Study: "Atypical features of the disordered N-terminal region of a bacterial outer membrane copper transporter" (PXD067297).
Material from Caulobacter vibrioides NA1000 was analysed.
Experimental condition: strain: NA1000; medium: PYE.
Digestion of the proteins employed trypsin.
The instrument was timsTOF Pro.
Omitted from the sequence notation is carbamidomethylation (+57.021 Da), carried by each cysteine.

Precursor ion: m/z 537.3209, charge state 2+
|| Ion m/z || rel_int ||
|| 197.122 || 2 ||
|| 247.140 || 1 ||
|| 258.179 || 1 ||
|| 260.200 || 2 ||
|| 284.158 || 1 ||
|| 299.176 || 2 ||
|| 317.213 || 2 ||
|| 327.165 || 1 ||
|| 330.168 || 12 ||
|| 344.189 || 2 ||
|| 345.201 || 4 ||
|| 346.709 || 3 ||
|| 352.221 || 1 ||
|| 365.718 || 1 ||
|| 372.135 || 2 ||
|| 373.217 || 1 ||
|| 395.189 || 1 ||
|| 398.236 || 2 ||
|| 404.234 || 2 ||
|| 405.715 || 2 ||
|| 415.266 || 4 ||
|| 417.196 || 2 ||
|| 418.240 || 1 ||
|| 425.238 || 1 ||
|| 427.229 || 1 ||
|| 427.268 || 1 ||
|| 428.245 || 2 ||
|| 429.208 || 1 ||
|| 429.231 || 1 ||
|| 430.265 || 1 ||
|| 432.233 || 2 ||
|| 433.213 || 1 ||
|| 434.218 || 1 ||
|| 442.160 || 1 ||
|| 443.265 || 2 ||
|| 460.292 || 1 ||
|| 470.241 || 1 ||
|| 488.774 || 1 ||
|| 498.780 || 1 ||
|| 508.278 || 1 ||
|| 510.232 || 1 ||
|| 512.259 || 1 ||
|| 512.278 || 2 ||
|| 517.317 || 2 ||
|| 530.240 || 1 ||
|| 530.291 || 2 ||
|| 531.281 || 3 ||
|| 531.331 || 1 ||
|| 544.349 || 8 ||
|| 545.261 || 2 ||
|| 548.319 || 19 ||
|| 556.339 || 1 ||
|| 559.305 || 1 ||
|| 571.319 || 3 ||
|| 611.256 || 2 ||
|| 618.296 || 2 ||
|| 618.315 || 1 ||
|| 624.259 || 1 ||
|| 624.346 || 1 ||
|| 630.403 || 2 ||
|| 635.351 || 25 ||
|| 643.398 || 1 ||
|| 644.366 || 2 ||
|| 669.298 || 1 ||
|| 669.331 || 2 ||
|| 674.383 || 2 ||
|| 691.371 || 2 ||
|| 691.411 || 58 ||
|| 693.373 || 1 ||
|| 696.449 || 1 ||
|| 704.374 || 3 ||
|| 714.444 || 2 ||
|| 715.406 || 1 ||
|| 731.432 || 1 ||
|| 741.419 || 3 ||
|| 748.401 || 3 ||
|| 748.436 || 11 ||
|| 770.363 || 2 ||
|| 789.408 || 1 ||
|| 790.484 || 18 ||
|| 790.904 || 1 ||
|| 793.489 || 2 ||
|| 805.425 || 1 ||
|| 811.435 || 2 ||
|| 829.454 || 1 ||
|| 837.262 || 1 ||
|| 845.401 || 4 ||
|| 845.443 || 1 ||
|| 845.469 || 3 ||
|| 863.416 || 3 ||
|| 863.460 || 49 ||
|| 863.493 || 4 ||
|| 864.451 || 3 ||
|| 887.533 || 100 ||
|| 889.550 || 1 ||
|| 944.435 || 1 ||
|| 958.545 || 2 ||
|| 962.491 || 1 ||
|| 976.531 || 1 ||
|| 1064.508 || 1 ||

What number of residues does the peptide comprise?
10 residues in total.

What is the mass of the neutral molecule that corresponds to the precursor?
Neutral mass: 1072.627 Da; formula: (m/z − 1.00728) × 2.

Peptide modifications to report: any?
No, none to report.

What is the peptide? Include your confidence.
SVPVFVQGLK, 0.99

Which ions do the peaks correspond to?
260.200: y2+ | 284.158: b3+ | 317.213: y3+ | 398.236: internal VQGL | 427.268: y4-H2O+ | 428.245: y4-NH3+ | 443.265: internal VPVF | 512.278: b5-H2O+ | 530.291: b5+ | 544.349: y5+ | 571.319: internal PVFVQ | 674.383: y6-NH3+ | 691.411: y6+ | 790.484: y7+ | 887.533: y8+